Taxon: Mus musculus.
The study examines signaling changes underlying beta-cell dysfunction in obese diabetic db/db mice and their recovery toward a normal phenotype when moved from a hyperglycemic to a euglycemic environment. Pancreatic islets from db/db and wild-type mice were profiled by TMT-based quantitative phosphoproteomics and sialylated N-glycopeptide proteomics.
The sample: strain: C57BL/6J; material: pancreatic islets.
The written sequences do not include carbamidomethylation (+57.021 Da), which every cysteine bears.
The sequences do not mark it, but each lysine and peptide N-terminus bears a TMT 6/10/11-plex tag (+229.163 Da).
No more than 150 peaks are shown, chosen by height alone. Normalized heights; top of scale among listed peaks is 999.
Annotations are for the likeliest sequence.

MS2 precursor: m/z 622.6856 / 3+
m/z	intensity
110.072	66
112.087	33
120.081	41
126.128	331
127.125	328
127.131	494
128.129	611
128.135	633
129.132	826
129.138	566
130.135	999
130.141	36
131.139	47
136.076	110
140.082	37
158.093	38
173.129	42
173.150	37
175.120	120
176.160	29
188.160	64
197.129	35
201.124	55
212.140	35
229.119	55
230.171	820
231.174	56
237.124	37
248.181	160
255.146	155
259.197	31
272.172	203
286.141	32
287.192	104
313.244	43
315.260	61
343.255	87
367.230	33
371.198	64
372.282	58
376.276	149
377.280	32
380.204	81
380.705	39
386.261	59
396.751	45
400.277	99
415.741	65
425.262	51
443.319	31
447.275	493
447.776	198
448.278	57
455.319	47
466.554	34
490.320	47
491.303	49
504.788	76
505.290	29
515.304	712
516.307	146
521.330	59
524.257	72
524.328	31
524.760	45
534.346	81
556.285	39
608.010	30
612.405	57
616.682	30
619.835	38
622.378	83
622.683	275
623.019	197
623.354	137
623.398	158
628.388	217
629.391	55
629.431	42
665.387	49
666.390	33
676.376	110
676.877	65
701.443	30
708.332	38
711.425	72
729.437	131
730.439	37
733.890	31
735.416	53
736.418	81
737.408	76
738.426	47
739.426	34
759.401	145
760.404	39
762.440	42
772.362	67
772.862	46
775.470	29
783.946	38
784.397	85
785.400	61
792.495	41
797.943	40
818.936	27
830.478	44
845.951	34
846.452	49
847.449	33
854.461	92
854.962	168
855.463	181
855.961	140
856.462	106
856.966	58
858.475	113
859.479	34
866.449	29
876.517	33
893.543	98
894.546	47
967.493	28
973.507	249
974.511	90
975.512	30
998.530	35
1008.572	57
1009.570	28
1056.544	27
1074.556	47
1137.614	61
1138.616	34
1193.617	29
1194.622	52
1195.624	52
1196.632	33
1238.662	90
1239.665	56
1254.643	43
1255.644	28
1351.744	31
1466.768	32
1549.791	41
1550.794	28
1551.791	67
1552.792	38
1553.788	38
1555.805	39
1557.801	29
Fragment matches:
130.135 reporter ion
129.132 reporter ion
230.171 tag ion
515.304 b3+
128.135 reporter ion
128.129 reporter ion
129.138 reporter ion
127.131 reporter ion
447.275 y5++
126.128 reporter ion
127.125 reporter ion
622.683 prec+++
973.507 b7+
628.388 b4+
272.172 y2+
447.776 y5++ 13C
623.019 prec+++ 13C
255.146 y2-NH3+
516.307 b3+ 13C
623.354 prec+++ 13C2
729.437 b5+
175.120 y1+
858.475 b6+
136.076 Y immonium
676.376 y9++
287.192 b1+
400.277 b2+
893.543 y5+
974.511 b7+ 13C
1238.662 y8+
622.378 int TYK
737.408 int DTYK
504.788 y6++
711.425 b5-H2O+
676.877 y9++ 13C
1137.614 y7+
521.330 int YK
372.282 a2+
448.278 y5++ 13C2
612.405 y3-NH3+
1008.572 y6+
231.174 tag ion 13C
1239.665 y8+ 13C
229.119 int LN(deam)
201.124 int LN(deam)-CO
629.391 b4+ 13C
1074.556 b8+
894.546 y5+ 13C
131.139 reporter ion
455.319 int KP
396.751 y4++
830.478 a6+
629.431 y3+
792.495 y4+
797.943 b10++
619.835 y8++
158.093 y1-NH3+
730.439 b5+ 13C
130.141 reporter ion
1138.616 y7+ 13C
859.479 b6+ 13C
876.517 y5-NH3+
112.087 R-NH3 immonium
1466.768 y10+
259.197 a1+
1351.744 y9+
733.890 y10++
701.443 a5+
616.682 prec-H2O+++
975.512 b7+ 13C2
505.290 y6++ 13C
775.470 y4-NH3+
1009.570 y6+ 13C
1056.544 b8-H2O+
Peptide: GLN(deam)LTEDTYKPR
Assignment confidence: secure, 99%
Mods: deamidation on N3
Calculated mass: 1865.0300 Da
Protein match: Galectin-3-binding protein (Lgals3bp, Q07797)
Position in protein: 396-407
Precursor neutral mass: 1865.035 Da
Residues the ladder does not order: none